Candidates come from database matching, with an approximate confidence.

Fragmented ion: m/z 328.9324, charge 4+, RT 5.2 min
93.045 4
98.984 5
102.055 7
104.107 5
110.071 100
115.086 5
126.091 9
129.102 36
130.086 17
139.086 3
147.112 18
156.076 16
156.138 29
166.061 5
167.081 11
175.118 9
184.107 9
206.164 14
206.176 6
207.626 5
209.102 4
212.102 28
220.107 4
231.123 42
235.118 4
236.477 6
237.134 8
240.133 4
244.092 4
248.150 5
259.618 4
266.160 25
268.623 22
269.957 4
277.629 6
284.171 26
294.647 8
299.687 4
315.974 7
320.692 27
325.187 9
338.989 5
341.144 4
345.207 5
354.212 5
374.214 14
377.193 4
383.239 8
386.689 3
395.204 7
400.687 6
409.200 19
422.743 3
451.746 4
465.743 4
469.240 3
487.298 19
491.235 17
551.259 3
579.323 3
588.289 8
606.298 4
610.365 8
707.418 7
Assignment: PNEKHPNLVHK [firm]
Modifications: none
Theoretical neutral mass: 1311.7048 Da
Explained intensity: 54%
Bonds covered: 9 of 10
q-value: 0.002
Protein's organism: Mus musculus
Cleavage: one end was not made by the enzyme
Order not shown by the fragments: P1-N2
Matched peaks: 102.055 [E immonium]; 110.071 [H immonium]; 129.102 [y1-H2O]; 130.086 [y1-NH3]; 147.112 [y1]; 184.107 [a2]; 212.102 [b2]; 235.118 [int HP]; 236.477 [y6^3]; 237.134 [int VH]; 244.092 [int NE]; 266.160 [y2-H2O]; 284.171 [y2]; 294.647 [b5-H2O^2]; 325.187 [int PNL]; 341.144 [b3]; 354.212 [y6^2]; 377.193 [int EKH-H2O]; 383.239 [y3]; 395.204 [int EKH]; 400.687 [b7-NH3^2]; 409.200 [b7^2]; 422.743 [y7^2]; 465.743 [b8^2]; 469.240 [b4]; 588.289 [b5-H2O]; 606.298 [b5]; 610.365 [y5]; 707.418 [y6]

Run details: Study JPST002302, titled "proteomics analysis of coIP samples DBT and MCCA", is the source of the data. The sample material stems from Mus musculus. Conditions of this sample: treatment: anti-MCCA antibody pull-down. Enzymatic digestion was performed using trypsin. Mass spectrometer Q Exactive, fragmentation HCD.